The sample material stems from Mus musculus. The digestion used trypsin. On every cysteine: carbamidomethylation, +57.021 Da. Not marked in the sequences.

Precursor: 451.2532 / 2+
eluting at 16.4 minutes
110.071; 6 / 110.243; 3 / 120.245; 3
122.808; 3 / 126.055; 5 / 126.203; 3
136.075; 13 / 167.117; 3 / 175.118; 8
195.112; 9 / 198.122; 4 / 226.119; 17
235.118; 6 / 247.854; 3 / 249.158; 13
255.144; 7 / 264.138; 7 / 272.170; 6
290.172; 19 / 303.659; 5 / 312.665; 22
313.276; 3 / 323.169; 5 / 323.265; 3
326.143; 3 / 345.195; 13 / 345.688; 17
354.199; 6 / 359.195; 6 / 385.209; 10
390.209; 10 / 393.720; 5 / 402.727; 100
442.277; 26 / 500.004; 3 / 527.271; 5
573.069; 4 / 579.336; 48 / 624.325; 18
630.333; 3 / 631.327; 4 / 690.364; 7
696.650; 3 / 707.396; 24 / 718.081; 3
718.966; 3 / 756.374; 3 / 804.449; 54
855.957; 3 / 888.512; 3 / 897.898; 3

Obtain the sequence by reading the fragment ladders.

The uncharged mass of the precursor at m/z 451.2532 (2+) is 900.492 Da.

y ladder from the C-terminus, baseline water + proton = 19.018:
y1 175.118: +156.100 = R
y2 272.170: +97.052 = P
y4 442.277: +170.107 = a gap that fits A + V, or G + L/I (order open)
y5 579.336: +137.059 = H
y6 707.396: +128.060 = Q
y7 804.449: +97.053 = P
Last y ion to whole peptide (MH+): 97.05 = P

From a start of one proton (1.007), the b ions read from the N-terminal end:
b2 195.112: +194.105 = a mass that would fit P + P
b3 323.169: +128.057 = Q
b ion 630.333: +307.164 = an unassigned stretch
Step from the last b ion to MH+ less water: 253.16 = a gap that fits P + R (order open)

What the steps support is PPQH[170.107 Da]PR; they leave the rest open.

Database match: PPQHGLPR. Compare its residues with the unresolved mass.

GL weighs 170.106, for the gap of 170.107.
Its calculated mass is 900.493 Da, and the precursor gives 900.492.

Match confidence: 0.99
Assigned peaks: 175.118 = y1 | 272.170 = y2 | 442.277 = y4 | 579.336 = y5 | 290.172 = y5²⁺ | 707.396 = y6 | 354.199 = y6²⁺ | 804.449 = y7 | 402.727 = y7²⁺ | 195.112 = b2 | 323.169 = b3 | 630.333 = b6 | 255.144 = y2-NH3 | 690.364 = y6-NH3 | 345.688 = y6-NH3²⁺ | 167.117 = a2 | 198.122 = int(PQ-CO) | 226.119 = int(PQ) | 110.071 = imm H